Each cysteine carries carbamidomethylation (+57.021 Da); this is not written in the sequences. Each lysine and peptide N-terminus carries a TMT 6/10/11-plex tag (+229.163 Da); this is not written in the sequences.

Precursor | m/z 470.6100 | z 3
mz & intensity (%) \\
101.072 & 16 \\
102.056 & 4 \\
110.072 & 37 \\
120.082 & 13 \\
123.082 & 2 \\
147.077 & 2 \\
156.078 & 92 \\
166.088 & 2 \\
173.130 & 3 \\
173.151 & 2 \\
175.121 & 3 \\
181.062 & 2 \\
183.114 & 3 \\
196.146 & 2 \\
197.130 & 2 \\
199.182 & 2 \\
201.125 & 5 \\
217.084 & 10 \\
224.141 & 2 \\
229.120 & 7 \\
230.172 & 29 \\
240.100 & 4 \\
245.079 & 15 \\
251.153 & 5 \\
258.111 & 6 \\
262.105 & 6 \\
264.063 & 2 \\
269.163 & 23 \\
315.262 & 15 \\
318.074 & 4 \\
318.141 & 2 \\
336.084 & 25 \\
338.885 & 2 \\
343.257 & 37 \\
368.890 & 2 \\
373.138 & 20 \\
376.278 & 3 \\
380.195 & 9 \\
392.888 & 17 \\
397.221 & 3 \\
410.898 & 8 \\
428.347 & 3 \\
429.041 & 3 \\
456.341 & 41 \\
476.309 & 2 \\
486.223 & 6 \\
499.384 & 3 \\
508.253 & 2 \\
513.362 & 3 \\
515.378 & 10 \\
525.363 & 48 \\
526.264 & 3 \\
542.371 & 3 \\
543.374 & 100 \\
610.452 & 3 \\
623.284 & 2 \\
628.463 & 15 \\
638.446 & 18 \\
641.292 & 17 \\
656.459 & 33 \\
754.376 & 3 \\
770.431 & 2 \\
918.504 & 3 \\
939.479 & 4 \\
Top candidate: ILSLIDEQLH (tentative) or ILSLLDEQLH (tentative)
Precursor neutral mass: 1408.808 Da
Marked peaks, assuming the first:
156.078,y1
269.163,y2
397.221,y3
526.264,y4
641.292,y5
754.376,y6
343.257,b1
456.341,b2
543.374,b3
656.459,b4
251.153,y2-H2O
380.195,y3-NH3
508.253,y4-H2O
623.284,y5-H2O
525.363,b3-H2O
638.446,b4-H2O
315.262,a1
428.347,a2
515.378,a3
628.463,a4
173.130,int LS-CO
183.114,int LS-H2O
201.125,int LS
217.084,int DE-CO
229.120,int ID
240.100,int EQ-H2O
245.079,int DE
258.111,int EQ
373.138,int DEQ
486.223,int IDEQ
101.072,imm(Q)
102.056,imm(E)
110.072,imm(H)
230.172,tag ion

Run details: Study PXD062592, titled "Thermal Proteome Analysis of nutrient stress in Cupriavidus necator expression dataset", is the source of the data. Sample from Cupriavidus necator H16. Recorded for this sample: strain: H16; material: cells. Proteins were proteolysed with trypsin. Recorded on Q Exactive. Peaks come from MaxQuant's processed lists, in which most multiply charged fragments are given as 1+.